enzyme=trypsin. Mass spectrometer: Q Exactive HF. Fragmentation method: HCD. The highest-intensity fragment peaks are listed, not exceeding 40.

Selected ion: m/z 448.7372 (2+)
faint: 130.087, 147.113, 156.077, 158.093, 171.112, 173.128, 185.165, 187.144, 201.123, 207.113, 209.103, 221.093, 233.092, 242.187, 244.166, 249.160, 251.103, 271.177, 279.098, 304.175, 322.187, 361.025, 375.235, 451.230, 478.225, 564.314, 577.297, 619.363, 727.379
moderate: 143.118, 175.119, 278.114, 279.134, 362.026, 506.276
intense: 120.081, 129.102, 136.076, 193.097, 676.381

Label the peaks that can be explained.
175.119 is y1; 375.235 is y3; 506.276 is y4; 619.363 is y5; 676.381 is y6; 221.093 is b2; 278.114 is b3; 158.093 is y1-NH3; 271.177 is y2-NH3; 193.097 is a2; 143.118 is internal-GI-CO; 171.112 is internal-GI; 173.128 is internal-SI-CO; 201.123 is internal-SI; 136.076 is imm(Y)

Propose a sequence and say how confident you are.
GYGIMSIR (99%)